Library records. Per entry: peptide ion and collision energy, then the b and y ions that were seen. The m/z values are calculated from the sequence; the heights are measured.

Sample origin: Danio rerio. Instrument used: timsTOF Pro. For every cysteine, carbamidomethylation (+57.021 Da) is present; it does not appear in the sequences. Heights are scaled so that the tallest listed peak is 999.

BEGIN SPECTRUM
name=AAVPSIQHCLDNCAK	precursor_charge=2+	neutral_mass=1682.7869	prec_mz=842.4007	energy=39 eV
m/z | Abund | Ion
218.150 | 753 | y2
242.150 | 362 | b3
339.203 | 290 | b4
378.181 | 290 | y3
426.235 | 999 | b5
492.223 | 449 | y4
539.319 | 348 | b6
607.250 | 145 | y5
667.377 | 840 | b7
720.334 | 622 | y6
804.436 | 478 | b8
880.365 | 927 | y7
1017.424 | 261 | y8
1145.483 | 145 | y9
1192.578 | 420 | b11
1442.651 | 188 | y12
END SPECTRUM

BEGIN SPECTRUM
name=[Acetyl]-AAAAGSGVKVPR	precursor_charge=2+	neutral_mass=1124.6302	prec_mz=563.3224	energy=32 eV
m/z | Abund | Ion
185.092 | 133 | b2
256.129 | 367 | b3
272.172 | 138 | y2
327.166 | 502 | b4
371.240 | 209 | y3
384.188 | 285 | b5
471.220 | 57 | b6
499.335 | 293 | y4
598.404 | 212 | y5
627.310 | 86 | b8
655.425 | 256 | y6
742.457 | 559 | y7
755.405 | 84 | b9
799.478 | 999 | y8
854.473 | 101 | b10
870.516 | 635 | y9
941.553 | 194 | y10
1012.590 | 49 | y11
END SPECTRUM

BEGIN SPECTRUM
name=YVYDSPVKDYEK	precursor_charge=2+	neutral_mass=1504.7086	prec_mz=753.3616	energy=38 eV
m/z | Abund | Ion
263.139 | 276 | b2
426.202 | 425 | b3
439.219 | 551 | y3
541.229 | 276 | b4
554.246 | 551 | y4
628.261 | 149 | b5
682.341 | 253 | y5
725.314 | 528 | b6
781.409 | 287 | y6
878.462 | 103 | y7
965.494 | 655 | y8
1067.504 | 103 | b9
1080.521 | 597 | y9
1230.568 | 207 | b10
1243.584 | 999 | y10
END SPECTRUM

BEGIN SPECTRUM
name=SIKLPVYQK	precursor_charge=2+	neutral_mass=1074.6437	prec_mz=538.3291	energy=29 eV
m/z | Abund | Ion
275.171 | 341 | y2
329.218 | 278 | b3
438.235 | 923 | y3
442.302 | 746 | b4
537.303 | 171 | y4
539.355 | 360 | b5
634.356 | 999 | y5
638.424 | 405 | b6
747.440 | 841 | y6
801.487 | 145 | b7
875.535 | 367 | y7
929.545 | 139 | b8
END SPECTRUM

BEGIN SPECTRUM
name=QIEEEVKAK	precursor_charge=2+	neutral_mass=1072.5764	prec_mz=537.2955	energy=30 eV
m/z | Abund | Ion
218.150 | 227 | y2
346.245 | 699 | y3
371.193 | 127 | b3
445.313 | 999 | y4
500.235 | 223 | b4
574.356 | 327 | y5
629.278 | 164 | b5
703.398 | 604 | y6
728.346 | 204 | b6
832.441 | 545 | y7
927.478 | 45 | b8
945.525 | 59 | y8
END SPECTRUM

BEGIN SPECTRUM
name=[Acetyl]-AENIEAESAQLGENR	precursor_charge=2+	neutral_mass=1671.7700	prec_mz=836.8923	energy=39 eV
m/z | Abund | Ion
243.098 | 372 | b2
289.162 | 490 | y2
357.140 | 999 | b3
418.204 | 481 | y3
470.225 | 436 | b4
475.226 | 599 | y4
588.310 | 481 | y5
599.267 | 445 | b5
670.304 | 82 | b6
716.369 | 109 | y6
787.406 | 245 | y7
799.347 | 209 | b7
874.438 | 109 | y8
886.379 | 236 | b8
1003.480 | 254 | y9
1074.517 | 309 | y10
1203.560 | 100 | y11
1430.687 | 100 | y13
END SPECTRUM

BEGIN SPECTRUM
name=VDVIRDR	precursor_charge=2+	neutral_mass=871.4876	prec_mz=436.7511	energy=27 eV
m/z | Abund | Ion
215.103 | 293 | b2
290.146 | 330 | y2
314.171 | 504 | b3
446.247 | 229 | y3
559.331 | 467 | y4
583.356 | 229 | b5
658.399 | 403 | y5
698.383 | 999 | b6
773.426 | 861 | y6
END SPECTRUM

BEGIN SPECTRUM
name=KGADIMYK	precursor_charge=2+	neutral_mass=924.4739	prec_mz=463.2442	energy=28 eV
m/z | Abund | Ion
257.161 | 454 | b3
310.176 | 908 | y2
372.188 | 999 | b4
441.217 | 818 | y3
485.272 | 603 | b5
554.301 | 83 | y4
616.312 | 479 | b6
669.328 | 603 | y5
740.365 | 198 | y6
779.376 | 405 | b7
797.386 | 999 | y7
END SPECTRUM

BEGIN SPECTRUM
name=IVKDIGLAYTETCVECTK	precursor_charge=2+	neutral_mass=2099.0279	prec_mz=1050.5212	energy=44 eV
m/z | Abund | Ion
248.160 | 383 | y2
408.191 | 285 | y3
456.282 | 556 | b4
537.234 | 278 | y4
569.366 | 999 | b5
626.387 | 75 | b6
636.302 | 195 | y5
739.471 | 503 | b7
796.333 | 68 | y6
810.508 | 218 | b8
897.380 | 165 | y7
973.572 | 68 | b9
1026.423 | 285 | y8
1074.619 | 270 | b10
1127.471 | 180 | y9
1290.534 | 150 | y10
1361.571 | 75 | y11
1531.677 | 75 | y13
END SPECTRUM

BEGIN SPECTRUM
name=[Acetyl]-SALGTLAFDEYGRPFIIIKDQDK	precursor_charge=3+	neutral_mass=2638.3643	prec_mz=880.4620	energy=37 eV
m/z | Abund | Ion
201.087 | 421 | b2
314.171 | 656 | b3
371.193 | 999 | b4
390.198 | 297 | y3
430.248 | 539 | y7^2+
472.240 | 460 | b5
505.225 | 351 | y4
585.324 | 421 | b6
608.850 | 492 | y10^2+
633.320 | 195 | y5
656.361 | 320 | b7
686.901 | 250 | y11^2+
715.412 | 336 | y12^2+
746.404 | 476 | y6
796.943 | 125 | y13^2+
803.430 | 148 | b8
859.488 | 70 | y7
861.465 | 78 | y14^2+
918.457 | 359 | b9
918.978 | 421 | y15^2+
992.512 | 343 | y16^2+
1028.031 | 453 | y17^2+
1084.573 | 289 | y18^2+
1125.594 | 109 | b20^2+
1135.097 | 101 | y19^2+
1163.608 | 460 | y20^2+
1216.694 | 281 | y10
1220.150 | 86 | y21^2+
1255.668 | 500 | y22^2+
END SPECTRUM